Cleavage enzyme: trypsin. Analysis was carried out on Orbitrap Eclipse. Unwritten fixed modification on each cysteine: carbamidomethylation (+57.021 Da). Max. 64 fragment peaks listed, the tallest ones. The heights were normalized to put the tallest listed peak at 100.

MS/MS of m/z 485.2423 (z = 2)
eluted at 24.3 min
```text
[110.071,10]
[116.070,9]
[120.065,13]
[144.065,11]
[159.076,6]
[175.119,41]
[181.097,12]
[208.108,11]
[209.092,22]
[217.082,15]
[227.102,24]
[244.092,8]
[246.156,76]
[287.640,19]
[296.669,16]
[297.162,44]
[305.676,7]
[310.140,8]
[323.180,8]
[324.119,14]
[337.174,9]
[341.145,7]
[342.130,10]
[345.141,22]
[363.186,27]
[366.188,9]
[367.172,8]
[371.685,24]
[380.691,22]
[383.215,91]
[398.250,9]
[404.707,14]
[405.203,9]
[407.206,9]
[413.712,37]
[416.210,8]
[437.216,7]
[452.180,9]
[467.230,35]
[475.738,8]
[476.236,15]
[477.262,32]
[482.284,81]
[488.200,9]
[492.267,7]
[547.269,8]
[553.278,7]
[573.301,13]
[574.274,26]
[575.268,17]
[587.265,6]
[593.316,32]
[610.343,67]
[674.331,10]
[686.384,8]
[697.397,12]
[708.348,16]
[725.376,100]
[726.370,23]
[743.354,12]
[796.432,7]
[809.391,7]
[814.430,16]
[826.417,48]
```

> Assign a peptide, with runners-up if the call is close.
(+42.01)-TTDQVHAR [0.99]

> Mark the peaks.
725.376 (y6); 383.215 (y3); 482.284 (y4); 246.156 (y2); 610.343 (y5); 826.417 (y7); 297.162 (y5-17(2+)); 175.119 (y1); 413.712 (y7(2+)); 593.316 (y5-17); 363.186 (y6(2+)); 227.102 (b2-18); 345.141 (internal TDQ); 708.348 (y6-17); 217.082 (internal TD); 476.236 (precursor-18(2+)); 404.707 (y7-18(2+)); 144.065 (b1); 110.071 (immonium H); 342.130 (b3-18); 116.070 (a1); 366.188 (y3-17); 488.200 (b4); 405.203 (y7-17(2+)); 244.092 (internal DQ); 305.676 (y5(2+)); 809.391 (y7-17); 587.265 (b5)
Further peaks fit a co-eluting peptide: RQIPTEAR (2+, m/z 485.78): 398.250 (b3); 573.301 (y5); 686.384 (y6); 796.432 (b7)